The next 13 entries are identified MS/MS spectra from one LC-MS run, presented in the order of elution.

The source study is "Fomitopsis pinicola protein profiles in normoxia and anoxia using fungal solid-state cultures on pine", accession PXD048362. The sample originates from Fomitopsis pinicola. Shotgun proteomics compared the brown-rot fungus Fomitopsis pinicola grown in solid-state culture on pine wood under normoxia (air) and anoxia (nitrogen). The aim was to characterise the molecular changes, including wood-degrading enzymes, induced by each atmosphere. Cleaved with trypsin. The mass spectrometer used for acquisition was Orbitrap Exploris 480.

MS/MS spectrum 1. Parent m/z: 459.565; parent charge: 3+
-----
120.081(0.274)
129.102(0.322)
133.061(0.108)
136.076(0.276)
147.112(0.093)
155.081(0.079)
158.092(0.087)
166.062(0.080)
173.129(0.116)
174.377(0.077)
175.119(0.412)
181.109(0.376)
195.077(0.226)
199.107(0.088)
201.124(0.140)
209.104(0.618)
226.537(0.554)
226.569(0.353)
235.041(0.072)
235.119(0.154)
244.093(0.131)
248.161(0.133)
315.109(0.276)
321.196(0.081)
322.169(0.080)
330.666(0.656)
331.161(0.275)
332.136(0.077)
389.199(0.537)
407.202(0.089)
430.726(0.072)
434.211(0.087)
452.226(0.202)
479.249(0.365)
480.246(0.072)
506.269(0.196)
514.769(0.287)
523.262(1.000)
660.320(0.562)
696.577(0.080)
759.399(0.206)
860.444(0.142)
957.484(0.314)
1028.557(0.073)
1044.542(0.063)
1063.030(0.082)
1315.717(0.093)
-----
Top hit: NPHAPTVHANYR
Confidence: near certain, 99%
Modifications: none
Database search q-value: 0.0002
Ions assigned:
m/z 136.076: Imm-Y
m/z 158.092: y1-NH3
m/z 173.129: int. TV-CO
m/z 175.119: y1
m/z 181.109: int. HA-CO
m/z 195.077: b2-NH3
m/z 199.107: int. PT
m/z 201.124: int. TV
m/z 209.104: int. HA
m/z 235.119: int. PH
m/z 330.666: y5++
m/z 332.136: b3-NH3
m/z 389.199: y10+++
m/z 407.202: int. HAPT
m/z 430.726: y7++
m/z 452.226: y3
m/z 479.249: y8++
m/z 514.769: y9++
m/z 523.262: y4
m/z 660.320: y5
m/z 759.399: y6
m/z 860.444: y7
m/z 957.484: y8

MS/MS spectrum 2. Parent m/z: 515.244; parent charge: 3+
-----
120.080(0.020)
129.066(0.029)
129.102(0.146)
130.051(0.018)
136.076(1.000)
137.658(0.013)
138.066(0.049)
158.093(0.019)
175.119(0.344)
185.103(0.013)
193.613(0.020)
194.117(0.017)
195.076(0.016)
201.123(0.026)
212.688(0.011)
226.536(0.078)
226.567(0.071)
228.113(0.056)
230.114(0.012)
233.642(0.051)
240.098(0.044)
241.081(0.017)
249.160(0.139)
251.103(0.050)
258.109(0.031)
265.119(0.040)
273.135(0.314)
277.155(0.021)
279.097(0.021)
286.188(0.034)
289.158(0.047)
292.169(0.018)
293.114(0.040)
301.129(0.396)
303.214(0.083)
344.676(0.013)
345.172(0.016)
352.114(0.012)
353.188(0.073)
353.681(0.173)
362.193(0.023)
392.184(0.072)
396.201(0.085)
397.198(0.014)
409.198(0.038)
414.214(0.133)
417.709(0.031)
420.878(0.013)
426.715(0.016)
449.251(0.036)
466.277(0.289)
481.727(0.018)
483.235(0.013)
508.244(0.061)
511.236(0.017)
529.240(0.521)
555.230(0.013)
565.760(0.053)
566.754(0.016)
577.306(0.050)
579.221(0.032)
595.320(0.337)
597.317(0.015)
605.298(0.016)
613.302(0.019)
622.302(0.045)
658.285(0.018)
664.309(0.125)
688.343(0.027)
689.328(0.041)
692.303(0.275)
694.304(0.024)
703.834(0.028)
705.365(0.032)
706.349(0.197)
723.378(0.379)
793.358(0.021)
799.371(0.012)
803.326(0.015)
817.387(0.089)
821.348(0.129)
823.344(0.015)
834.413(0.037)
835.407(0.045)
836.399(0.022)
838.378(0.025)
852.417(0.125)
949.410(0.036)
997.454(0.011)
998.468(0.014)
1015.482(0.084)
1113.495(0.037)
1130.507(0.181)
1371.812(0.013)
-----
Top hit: HYIDYEQEYKR
Confidence: near certain, 99%
Modifications: none
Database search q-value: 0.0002
Ions assigned:
m/z 136.076: Imm-Y
m/z 158.093: y1-NH3
m/z 175.119: y1
m/z 230.114: int. EQ-CO
m/z 233.642: y3++
m/z 240.098: int. EQ-H2O
m/z 249.160: int. YI-CO
m/z 251.103: int. DY-CO
m/z 258.109: int. EQ
m/z 265.119: int. YE-CO
m/z 273.135: a2
m/z 277.155: int. YI
m/z 279.097: int. DY
m/z 286.188: y2-NH3
m/z 289.158: y4-H2O++
m/z 293.114: int. YE
m/z 301.129: b2
m/z 303.214: y2
m/z 353.188: y5-H2O++
m/z 353.681: y5-NH3++
m/z 362.193: y5++
m/z 392.184: int. YID
m/z 396.201: b3-H2O
m/z 414.214: b3
m/z 417.709: y6-H2O++
m/z 426.715: y6++
m/z 449.251: y3-NH3
m/z 466.277: y3
m/z 508.244: y7++
m/z 529.240: b4
m/z 565.760: y8++
m/z 577.306: y4-H2O
m/z 595.320: y4
m/z 613.302: y9-H2O++
m/z 622.302: y9++
m/z 664.309: a5
m/z 692.303: b5
m/z 703.834: y10++
m/z 705.365: y5-H2O
m/z 706.349: y5-NH3
m/z 723.378: y5
m/z 821.348: b6
m/z 834.413: y6-H2O
m/z 852.417: y6
m/z 949.410: b7
m/z 1015.482: y7
m/z 1130.507: y8

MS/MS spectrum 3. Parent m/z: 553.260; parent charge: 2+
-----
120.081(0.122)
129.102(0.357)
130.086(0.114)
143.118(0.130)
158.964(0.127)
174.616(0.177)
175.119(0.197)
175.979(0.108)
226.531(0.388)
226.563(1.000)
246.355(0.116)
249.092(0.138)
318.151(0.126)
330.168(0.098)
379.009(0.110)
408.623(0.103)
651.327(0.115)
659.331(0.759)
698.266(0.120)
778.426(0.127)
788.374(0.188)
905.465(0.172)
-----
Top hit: VAM(ox)EPGAVC(cam)R
Confidence: very likely, 90%
Modifications: oxidation on M3 and carbamidomethylation on C9
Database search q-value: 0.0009
Source protein: Enoyl reductase (ER) domain-containing protein (FOMPIDRAFT_1022297, S8FR83)
Ions assigned:
m/z 143.118: a2
m/z 175.119: y1
m/z 318.151: b3
m/z 330.168: y6++
m/z 659.331: y6
m/z 788.374: y7

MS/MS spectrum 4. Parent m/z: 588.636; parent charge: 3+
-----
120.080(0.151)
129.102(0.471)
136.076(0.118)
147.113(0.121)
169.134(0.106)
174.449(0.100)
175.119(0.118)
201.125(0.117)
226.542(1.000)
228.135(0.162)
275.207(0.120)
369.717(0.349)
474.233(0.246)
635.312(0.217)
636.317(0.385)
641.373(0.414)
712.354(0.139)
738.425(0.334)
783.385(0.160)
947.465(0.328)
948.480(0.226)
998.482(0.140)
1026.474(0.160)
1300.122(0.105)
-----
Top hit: RPWASNANEPPAGQLR
Confidence: very likely, 90%
Modifications: none
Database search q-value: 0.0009
Source protein: Beta-hexosaminidase (FOMPIDRAFT_1049856, S8E6K6)
Ions assigned:
m/z 175.119: y1
m/z 369.717: y7++
m/z 641.373: y6
m/z 712.354: b6
m/z 738.425: y7
m/z 783.385: b7
m/z 998.482: a9
m/z 1026.474: b9

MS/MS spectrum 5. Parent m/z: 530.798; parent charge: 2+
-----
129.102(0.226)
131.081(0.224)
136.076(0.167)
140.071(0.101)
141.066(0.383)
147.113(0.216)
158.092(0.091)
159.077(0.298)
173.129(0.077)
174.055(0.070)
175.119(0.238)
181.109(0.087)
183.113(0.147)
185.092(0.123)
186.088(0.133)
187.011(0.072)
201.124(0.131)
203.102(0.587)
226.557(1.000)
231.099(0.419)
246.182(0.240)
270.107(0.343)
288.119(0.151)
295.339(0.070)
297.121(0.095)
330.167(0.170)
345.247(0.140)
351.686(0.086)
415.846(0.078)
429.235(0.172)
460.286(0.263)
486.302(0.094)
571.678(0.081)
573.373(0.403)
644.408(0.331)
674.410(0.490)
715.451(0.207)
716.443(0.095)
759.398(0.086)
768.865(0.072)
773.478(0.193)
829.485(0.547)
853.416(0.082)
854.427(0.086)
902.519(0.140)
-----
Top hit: GTEVTEVVVK
Confidence: near certain, 99%
Modifications: none
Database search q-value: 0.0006
Source protein: Protein kinase domain-containing protein (FOMPIDRAFT_1170595, S8DKX1)
Ions assigned:
m/z 129.102: y1-H2O
m/z 131.081: a2
m/z 141.066: b2-H2O
m/z 147.113: y1
m/z 159.077: b2
m/z 246.182: y2
m/z 270.107: b3-H2O
m/z 288.119: b3
m/z 330.167: int. TEV
m/z 345.247: y3
m/z 429.235: int. VTEV
m/z 674.410: y6
m/z 773.478: y7
m/z 902.519: y8

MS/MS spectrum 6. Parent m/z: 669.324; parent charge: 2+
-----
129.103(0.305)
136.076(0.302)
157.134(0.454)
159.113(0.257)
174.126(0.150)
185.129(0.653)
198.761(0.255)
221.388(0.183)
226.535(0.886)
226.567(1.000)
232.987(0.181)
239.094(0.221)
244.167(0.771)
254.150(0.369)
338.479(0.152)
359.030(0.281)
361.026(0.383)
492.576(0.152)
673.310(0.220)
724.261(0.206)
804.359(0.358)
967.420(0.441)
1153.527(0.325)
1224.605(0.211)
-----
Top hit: IASVYMEQGDPK
Confidence: very likely, 90%
Modifications: none
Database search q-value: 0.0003
Source protein: Uncharacterized protein (FOMPIDRAFT_50029, S8DPV5)
Ions assigned:
m/z 129.103: y1-H2O
m/z 136.076: Imm-Y
m/z 157.134: a2
m/z 185.129: b2
m/z 244.167: y2
m/z 254.150: b3-H2O
m/z 673.310: y6
m/z 804.359: y7
m/z 967.420: y8
m/z 1153.527: y10

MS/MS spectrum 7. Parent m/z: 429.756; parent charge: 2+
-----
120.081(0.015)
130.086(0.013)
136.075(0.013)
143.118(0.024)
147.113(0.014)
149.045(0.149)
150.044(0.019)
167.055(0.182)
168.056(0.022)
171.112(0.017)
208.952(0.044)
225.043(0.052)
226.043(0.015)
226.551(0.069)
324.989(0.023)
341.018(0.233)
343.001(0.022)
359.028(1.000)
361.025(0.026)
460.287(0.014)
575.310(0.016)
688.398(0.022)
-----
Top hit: VALDLATR
Confidence: very likely, 90%
Modifications: none
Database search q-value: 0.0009
Ions assigned:
m/z 143.118: a2
m/z 171.112: b2
m/z 460.287: y4
m/z 575.310: y5
m/z 688.398: y6

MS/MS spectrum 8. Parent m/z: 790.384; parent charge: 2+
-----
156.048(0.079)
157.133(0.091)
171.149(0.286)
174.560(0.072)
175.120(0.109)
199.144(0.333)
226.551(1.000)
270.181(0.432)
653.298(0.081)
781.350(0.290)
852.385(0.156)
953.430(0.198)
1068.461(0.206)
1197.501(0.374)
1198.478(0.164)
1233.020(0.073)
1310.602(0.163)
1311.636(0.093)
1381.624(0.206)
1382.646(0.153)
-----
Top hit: VVAIEDTAGAGEYER
Confidence: near certain, 99%
Modifications: none
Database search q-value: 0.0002
Source protein: Helicase C-terminal domain-containing protein (FOMPIDRAFT_1142996, S8EI76)
Ions assigned:
m/z 171.149: a2
m/z 175.120: y1
m/z 199.144: b2
m/z 270.181: b3
m/z 653.298: y5
m/z 781.350: y7
m/z 852.385: y8
m/z 953.430: y9
m/z 1068.461: y10
m/z 1197.501: y11
m/z 1310.602: y12
m/z 1381.624: y13

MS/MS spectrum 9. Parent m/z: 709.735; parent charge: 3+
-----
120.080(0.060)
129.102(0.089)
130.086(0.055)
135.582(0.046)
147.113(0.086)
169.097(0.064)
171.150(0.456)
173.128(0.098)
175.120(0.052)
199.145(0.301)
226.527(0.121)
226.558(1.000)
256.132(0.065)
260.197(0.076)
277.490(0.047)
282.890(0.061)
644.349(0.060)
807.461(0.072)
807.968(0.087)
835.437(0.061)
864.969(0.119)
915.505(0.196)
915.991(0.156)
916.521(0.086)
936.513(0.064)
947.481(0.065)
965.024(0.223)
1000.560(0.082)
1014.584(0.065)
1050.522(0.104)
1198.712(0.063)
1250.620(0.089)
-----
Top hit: VVVTDLDEKKAQVVVDEIK
Confidence: very likely, 90%
Modifications: none
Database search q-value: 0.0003
Source protein: NAD-binding protein (FOMPIDRAFT_1024125, S8E8I2)
Ions assigned:
m/z 129.102: y1-H2O
m/z 130.086: y1-NH3
m/z 147.113: y1
m/z 171.150: a2
m/z 199.145: b2
m/z 260.197: y2
m/z 807.461: y14++
m/z 807.968: y14++ isotope
m/z 864.969: y15++
m/z 915.505: y16++
m/z 965.024: y17++
m/z 1000.560: y9
m/z 1014.584: y18++

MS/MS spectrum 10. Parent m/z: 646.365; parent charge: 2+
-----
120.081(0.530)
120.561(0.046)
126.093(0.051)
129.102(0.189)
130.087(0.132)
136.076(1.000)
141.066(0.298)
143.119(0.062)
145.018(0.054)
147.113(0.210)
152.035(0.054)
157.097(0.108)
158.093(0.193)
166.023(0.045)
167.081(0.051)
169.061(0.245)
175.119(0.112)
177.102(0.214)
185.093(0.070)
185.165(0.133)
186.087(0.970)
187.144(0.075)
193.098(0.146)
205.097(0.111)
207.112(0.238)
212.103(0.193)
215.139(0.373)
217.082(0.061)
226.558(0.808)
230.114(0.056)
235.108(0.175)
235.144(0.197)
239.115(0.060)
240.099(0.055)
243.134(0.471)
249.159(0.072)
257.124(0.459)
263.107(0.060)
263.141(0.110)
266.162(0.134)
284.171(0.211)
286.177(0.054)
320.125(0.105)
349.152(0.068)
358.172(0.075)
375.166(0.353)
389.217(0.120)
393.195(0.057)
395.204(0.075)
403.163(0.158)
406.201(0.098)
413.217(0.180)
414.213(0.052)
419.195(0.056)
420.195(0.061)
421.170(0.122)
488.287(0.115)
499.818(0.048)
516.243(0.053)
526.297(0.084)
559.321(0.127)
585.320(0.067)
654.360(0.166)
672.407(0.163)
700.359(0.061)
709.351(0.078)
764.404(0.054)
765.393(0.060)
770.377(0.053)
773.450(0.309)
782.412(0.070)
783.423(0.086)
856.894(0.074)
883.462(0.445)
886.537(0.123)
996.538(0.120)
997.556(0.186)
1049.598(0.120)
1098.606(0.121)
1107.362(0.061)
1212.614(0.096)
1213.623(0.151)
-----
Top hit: LEYLTLAVGNAK
Confidence: near certain, 99%
Modifications: none
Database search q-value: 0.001
Ions assigned:
m/z 129.102: y1-H2O
m/z 130.087: y1-NH3
m/z 136.076: Imm-Y
m/z 147.113: y1
m/z 215.139: a2
m/z 243.134: b2
m/z 286.177: int. TLA
m/z 389.217: y4
m/z 406.201: b3
m/z 488.287: y5
m/z 559.321: y6
m/z 672.407: y7
m/z 773.450: y8
m/z 886.537: y9
m/z 1049.598: y10
Apparently also in the isolation window: ANAYVGFDTITQQIEHK, charge 3, m/z 645.66; its peaks: b2 186.087, b3 257.124, y2 284.171, y3 413.217, y4 526.297, y5 654.360, y6 782.412, y7 883.462

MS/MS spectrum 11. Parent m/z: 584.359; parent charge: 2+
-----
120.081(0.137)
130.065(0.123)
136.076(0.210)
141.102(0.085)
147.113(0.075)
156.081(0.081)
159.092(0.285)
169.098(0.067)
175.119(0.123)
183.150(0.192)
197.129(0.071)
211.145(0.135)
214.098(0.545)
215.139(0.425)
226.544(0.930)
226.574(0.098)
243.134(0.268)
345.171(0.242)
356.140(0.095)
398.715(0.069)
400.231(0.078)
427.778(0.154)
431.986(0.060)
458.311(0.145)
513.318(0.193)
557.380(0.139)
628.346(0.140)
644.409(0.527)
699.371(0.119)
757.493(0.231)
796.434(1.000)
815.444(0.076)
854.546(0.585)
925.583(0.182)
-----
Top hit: ELAPLSVGILR
Confidence: near certain, 99%
Modifications: none
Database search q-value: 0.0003
Source protein: Beta-mannosidase B (FOMPIDRAFT_63148, S8F6W3)
Ions assigned:
m/z 175.119: y1
m/z 215.139: a2
m/z 243.134: b2
m/z 427.778: y8++
m/z 458.311: y4
m/z 557.380: y5
m/z 644.409: y6
m/z 757.493: y7
m/z 854.546: y8
m/z 925.583: y9

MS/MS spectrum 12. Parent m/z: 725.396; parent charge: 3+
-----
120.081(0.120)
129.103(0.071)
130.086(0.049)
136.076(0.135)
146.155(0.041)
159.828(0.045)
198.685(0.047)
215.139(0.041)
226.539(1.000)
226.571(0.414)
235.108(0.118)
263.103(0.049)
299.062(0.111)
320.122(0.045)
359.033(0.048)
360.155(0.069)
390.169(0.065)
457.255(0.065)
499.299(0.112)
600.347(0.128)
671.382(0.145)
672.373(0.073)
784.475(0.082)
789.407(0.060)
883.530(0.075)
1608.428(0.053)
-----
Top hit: LTDGTTVPYETLVLATGGLPR
Confidence: very likely, 90%
Modifications: none
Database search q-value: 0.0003
Ions assigned:
m/z 136.076: Imm-Y
m/z 215.139: b2
m/z 390.169: int. PYE
m/z 499.299: y5
m/z 600.347: y6
m/z 671.382: y7
m/z 784.475: y8
m/z 883.530: y9

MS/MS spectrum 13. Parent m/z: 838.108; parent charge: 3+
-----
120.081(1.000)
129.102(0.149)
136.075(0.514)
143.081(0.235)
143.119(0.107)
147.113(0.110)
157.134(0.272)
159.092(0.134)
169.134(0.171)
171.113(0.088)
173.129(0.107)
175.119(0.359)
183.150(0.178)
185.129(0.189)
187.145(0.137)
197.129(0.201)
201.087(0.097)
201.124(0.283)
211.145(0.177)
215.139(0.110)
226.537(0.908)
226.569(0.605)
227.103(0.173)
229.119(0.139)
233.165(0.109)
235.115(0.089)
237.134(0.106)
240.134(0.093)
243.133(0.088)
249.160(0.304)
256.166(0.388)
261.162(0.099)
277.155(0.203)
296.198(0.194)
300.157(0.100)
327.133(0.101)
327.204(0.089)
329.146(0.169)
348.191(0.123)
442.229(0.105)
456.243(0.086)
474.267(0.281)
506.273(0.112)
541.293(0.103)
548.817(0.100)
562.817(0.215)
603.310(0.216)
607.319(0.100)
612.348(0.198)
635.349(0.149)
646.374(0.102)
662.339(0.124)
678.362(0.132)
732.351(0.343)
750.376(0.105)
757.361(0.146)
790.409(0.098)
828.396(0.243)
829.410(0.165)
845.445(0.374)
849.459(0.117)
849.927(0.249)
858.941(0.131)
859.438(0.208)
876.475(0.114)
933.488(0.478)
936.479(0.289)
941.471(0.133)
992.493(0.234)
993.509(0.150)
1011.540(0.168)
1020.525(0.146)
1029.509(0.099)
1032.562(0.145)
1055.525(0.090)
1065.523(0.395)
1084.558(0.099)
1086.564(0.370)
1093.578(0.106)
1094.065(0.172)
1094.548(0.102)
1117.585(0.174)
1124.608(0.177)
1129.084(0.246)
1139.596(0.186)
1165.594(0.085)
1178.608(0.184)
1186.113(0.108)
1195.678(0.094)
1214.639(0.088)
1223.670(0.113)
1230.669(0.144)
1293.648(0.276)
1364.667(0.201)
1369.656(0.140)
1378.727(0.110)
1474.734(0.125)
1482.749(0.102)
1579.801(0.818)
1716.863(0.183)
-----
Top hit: AAIAEQLVHPLTEFFLEEGLER
Confidence: near certain, 99%
Modifications: none
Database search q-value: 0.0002
Source protein: amidase (FOMPIDRAFT_130741, S8EQX9)
Ions assigned:
m/z 120.081: Imm-F
m/z 143.081: b2
m/z 175.119: y1
m/z 256.166: b3
m/z 300.157: int. EGL
m/z 327.204: b4
m/z 329.146: int. AEQ
m/z 442.229: int. IAEQ
m/z 456.243: b5
m/z 474.267: y4
m/z 603.310: y5
m/z 678.362: b13-H2O++
m/z 732.351: y6
m/z 790.409: y13++
m/z 828.396: y7-NH3
m/z 845.445: y7
m/z 849.927: y14-H2O++
m/z 858.941: y14++
m/z 859.438: y14++ isotope
m/z 992.493: y8
m/z 1020.525: y17-NH3++
m/z 1084.558: y18-H2O++
m/z 1093.578: y18++
m/z 1129.084: y19++
m/z 1369.656: y11
m/z 1482.749: y12
m/z 1579.801: y13
m/z 1716.863: y14